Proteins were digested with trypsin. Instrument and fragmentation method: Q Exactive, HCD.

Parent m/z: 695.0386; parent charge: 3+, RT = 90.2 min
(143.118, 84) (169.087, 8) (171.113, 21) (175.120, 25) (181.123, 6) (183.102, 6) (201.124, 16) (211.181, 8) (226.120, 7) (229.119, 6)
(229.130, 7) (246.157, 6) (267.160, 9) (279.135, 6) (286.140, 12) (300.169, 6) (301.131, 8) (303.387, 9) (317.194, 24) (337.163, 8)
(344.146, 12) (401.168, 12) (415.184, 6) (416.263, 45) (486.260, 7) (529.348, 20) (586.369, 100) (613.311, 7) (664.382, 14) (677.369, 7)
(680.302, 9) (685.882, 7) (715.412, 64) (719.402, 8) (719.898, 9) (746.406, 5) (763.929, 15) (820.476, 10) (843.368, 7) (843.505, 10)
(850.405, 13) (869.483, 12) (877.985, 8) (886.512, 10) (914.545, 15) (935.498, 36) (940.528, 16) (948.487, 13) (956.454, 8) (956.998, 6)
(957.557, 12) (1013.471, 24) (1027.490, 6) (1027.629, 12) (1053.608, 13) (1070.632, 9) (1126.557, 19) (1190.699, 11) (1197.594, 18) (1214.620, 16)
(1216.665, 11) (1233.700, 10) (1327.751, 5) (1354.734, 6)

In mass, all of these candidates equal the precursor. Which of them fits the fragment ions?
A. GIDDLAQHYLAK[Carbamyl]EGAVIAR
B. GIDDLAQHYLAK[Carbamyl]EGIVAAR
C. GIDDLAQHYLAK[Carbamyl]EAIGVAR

Which one? B, GIDDLAQHYLAK[Carbamyl]EGIVAAR.

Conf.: 90%
Marked peaks:
mz,ion
586.37,y6
143.12,a2
715.41,y7
416.26,y4
175.12,y1
317.19,y3
1013.47,b9
171.11,b2
529.35,y5
1126.56,b10
1197.59,b11
940.53,y9-NH3
201.12,ID-CO internal
1053.61,y10-NH3
850.41,b8
948.49,y17-NH3++
957.56,y9
286.14,b3
401.17,b4
344.15,IDD internal
869.48,y8-NH3
1216.67,y11-NH3
886.51,y8
1233.70,y11
1070.63,y10
301.13,HY internal
337.16,AQH internal
677.37,y12-NH3++
685.88,y12++
229.13,y2-NH3
229.12,ID internal
300.17,y3-NH3
415.18,DDLA internal
957.00,y17++
246.16,y2